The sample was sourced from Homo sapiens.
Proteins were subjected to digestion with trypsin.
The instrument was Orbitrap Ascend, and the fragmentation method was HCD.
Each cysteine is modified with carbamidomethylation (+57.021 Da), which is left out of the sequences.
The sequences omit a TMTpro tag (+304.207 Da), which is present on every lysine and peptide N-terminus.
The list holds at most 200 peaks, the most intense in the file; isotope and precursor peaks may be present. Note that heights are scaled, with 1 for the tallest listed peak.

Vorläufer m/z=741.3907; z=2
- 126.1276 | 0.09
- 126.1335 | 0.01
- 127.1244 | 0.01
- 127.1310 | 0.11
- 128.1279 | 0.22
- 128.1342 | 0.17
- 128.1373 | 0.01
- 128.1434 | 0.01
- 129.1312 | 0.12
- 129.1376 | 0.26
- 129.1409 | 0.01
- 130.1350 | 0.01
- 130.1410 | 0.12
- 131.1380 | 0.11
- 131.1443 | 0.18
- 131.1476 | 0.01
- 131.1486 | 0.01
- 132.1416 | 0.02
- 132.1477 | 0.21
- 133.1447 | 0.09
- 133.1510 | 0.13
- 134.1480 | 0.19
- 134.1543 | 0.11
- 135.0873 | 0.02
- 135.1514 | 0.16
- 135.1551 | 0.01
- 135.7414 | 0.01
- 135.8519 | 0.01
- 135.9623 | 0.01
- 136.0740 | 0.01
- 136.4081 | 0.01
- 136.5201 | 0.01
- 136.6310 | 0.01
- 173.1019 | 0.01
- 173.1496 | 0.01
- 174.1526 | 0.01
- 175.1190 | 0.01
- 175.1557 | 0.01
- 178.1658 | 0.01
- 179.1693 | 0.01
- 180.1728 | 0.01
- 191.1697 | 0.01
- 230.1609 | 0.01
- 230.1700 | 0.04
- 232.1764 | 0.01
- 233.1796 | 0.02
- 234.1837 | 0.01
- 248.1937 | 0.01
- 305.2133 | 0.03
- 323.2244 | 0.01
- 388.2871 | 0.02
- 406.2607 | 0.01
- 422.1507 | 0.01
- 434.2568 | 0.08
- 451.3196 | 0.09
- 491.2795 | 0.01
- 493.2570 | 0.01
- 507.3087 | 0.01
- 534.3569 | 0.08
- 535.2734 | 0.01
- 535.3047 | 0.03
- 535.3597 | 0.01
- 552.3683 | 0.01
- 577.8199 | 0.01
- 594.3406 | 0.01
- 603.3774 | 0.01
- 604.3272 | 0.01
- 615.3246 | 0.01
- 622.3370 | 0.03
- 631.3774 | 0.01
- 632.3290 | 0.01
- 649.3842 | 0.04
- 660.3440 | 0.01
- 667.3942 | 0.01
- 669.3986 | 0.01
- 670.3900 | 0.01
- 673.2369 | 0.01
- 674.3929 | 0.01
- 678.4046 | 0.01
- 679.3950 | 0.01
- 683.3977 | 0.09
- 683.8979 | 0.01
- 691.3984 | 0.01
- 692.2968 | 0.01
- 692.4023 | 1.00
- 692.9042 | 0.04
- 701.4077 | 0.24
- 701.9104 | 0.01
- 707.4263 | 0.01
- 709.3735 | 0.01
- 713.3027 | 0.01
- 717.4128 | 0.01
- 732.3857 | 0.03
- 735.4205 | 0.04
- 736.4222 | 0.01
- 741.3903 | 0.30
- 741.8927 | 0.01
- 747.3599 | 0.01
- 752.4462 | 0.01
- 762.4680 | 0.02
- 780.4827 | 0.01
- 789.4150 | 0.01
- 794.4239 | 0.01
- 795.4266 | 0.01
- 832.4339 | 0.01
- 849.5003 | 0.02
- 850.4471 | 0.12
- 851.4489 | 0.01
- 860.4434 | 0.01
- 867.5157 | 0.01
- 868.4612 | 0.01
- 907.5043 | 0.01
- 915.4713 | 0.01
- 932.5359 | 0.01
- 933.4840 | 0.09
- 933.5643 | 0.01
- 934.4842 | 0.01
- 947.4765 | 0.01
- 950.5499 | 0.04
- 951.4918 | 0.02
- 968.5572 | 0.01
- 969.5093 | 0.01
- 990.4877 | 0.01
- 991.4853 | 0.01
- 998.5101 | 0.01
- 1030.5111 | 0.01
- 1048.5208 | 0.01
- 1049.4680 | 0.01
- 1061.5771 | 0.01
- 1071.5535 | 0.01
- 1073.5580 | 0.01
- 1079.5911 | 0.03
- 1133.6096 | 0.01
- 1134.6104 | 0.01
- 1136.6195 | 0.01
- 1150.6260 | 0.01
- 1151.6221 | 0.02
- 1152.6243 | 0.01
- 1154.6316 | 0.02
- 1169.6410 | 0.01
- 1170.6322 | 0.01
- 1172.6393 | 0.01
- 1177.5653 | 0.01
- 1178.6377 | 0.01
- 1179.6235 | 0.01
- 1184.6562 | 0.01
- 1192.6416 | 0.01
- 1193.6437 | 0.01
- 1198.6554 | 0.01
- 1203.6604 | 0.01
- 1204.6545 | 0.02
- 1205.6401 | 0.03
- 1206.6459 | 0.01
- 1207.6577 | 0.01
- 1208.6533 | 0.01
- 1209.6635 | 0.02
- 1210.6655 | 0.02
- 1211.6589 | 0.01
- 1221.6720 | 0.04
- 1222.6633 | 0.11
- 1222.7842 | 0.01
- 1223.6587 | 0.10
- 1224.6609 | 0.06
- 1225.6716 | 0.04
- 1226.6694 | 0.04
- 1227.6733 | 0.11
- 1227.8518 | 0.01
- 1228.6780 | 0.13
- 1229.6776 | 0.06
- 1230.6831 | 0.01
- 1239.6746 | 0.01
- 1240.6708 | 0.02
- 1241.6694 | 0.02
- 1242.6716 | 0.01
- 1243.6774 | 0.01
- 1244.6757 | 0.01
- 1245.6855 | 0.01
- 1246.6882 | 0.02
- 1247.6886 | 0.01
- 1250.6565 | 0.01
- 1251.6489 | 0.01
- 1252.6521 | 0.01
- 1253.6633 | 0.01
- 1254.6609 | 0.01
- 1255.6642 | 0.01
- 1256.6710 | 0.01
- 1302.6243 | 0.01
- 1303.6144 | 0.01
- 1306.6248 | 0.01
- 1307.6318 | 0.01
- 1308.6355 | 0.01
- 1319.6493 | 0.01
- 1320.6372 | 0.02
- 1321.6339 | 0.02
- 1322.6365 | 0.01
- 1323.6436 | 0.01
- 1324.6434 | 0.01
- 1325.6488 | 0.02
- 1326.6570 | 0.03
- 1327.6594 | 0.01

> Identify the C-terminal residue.
The residue is lysine (K).

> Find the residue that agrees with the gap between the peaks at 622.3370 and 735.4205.
The gap comes to 113.0835. The residue that fits is leucine or isoleucine (L/I), residue mass 113.0841.

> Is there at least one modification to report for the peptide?
Modified: yes (phosphorylation on T6).

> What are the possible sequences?
* ETSLDT[Phospho]K [0.99]

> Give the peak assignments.
y1	451.3196
y2	632.3290
y3	747.3599
y4	860.4434
y5	947.4765
y6	1048.5208
b1	434.2568
b2	535.3047
b3	622.3370
b4	735.4205
b5	850.4471
y2-H3PO4	534.3569
y3-H3PO4	649.3842
y4-H3PO4	762.4680
y5-H3PO4	849.5003
y6-H3PO4	950.5499
y6-H2O	1030.5111
b3-H2O	604.3272
b4-H2O	717.4128
b5-H2O	832.4339
b6-H3PO4	933.4840
a1	406.2607
a2	507.3087
a3	594.3406
a4	707.4263
precursor-H3PO4++	692.4023
precursor-H2O++	732.3857
precursor++	741.3903
intact tag	305.2133
tag reporter	126.1276
tag reporter	126.1335
tag reporter	127.1244
tag reporter	127.1310
tag reporter	128.1279
tag reporter	128.1342
tag reporter	128.1373
tag reporter	129.1312
tag reporter	129.1376
tag reporter	129.1409
tag reporter	130.1350
tag reporter	130.1410
tag reporter	131.1380
tag reporter	131.1443
tag reporter	131.1476
tag reporter	131.1486
tag reporter	132.1416
tag reporter	132.1477
tag reporter	133.1447
tag reporter	133.1510
tag reporter	134.1480
tag reporter	134.1543
tag reporter	135.1514
tag reporter	135.1551
y2-H3PO4 iso1	535.3597
precursor-H3PO4++ iso1	692.9042
b4 iso1	736.4222
precursor++ iso1	741.8927
b5 iso1	851.4489
b6-H3PO4 iso1	934.4842